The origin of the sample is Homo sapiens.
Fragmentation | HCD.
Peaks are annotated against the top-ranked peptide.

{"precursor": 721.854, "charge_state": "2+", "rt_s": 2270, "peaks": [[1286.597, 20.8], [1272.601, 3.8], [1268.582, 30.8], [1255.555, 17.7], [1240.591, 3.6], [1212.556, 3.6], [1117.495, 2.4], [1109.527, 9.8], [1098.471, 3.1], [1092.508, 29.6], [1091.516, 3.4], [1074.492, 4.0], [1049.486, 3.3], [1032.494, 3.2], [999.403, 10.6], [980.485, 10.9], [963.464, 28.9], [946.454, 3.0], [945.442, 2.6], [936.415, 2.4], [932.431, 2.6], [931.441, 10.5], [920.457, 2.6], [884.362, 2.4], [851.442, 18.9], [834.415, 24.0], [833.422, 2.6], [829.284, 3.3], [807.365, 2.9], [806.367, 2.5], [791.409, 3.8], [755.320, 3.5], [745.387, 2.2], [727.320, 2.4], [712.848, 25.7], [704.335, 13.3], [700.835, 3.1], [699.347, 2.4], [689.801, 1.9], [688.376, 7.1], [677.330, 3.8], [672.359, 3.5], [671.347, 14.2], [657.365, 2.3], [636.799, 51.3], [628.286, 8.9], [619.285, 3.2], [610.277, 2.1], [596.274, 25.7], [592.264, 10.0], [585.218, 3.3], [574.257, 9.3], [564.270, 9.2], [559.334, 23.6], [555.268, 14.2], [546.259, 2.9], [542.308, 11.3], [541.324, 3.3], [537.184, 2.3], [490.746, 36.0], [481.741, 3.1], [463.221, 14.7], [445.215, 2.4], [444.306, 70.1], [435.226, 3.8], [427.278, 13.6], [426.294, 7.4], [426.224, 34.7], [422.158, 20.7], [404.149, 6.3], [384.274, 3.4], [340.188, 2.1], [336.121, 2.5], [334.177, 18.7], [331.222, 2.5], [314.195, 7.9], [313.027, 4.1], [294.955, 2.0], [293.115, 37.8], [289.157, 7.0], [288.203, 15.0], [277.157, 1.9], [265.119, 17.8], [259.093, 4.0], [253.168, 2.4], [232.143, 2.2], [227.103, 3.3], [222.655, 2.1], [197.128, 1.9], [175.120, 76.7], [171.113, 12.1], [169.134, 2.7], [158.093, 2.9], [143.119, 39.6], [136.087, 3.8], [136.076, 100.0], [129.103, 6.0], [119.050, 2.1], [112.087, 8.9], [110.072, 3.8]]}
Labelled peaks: [(175.120, "y1 +R"), (331.222, "y2 +R"), (444.306, "y3 +I"), (559.334, "y4 +D"), (688.376, "y5 +E"), (851.442, "y6 +Y"), (426.224, "y6++"), (980.485, "y7 +E"), (490.746, "y7++"), (1109.527, "y8 +E"), (555.268, "y8++"), (1272.601, "y9 +Y"), (636.799, "y9++"), (171.113, "b2 +GI"), (334.177, "b3 +Y"), (463.221, "b4 +E"), (592.264, "b5 +E"), (999.403, "b8 +YED"), (1268.582, "b10 +IR"), (158.093, "y1-NH3"), (314.195, "y2-NH3"), (426.294, "y3-H2O"), (427.278, "y3-NH3"), (541.324, "y4-H2O"), (542.308, "y4-NH3"), (671.347, "y5-NH3"), (834.415, "y6-NH3"), (963.464, "y7-NH3"), (481.741, "y7-H2O++"), (1091.516, "y8-H2O"), (1092.508, "y8-NH3"), (546.259, "y8-H2O++"), (1255.555, "y9-NH3"), (628.286, "y9-NH3++"), (445.215, "b4-H2O"), (574.257, "b5-H2O"), (143.119, "a2"), (435.226, "a4"), (564.270, "a5"), (1240.591, "a10"), (712.848, "p-H2O++"), (259.093, "int(EE)"), (265.119, "int(YE-CO)"), (277.157, "int(IY)"), (293.115, "int(YE)"), (404.149, "int(YEE-H2O)"), (422.158, "int(YEE)"), (537.184, "int(EYED)"), (585.218, "int(YEEY)"), (112.087, "imm R-NH3"), (136.076, "imm Y")]
Peptide: GIYEEYEDIRR
ID confidence: 0.99
Modifications: none | Chemical formula: C63H95N17O22 | Monoisotopic mass: 1441.6838 Da | Share of listed intensity explained: 81% | Protein match: Tyrosine-protein phosphatase non-receptor type 9 (PTPN9, P43378) | Protein positions: 302-312 | Taxon: Homo sapiens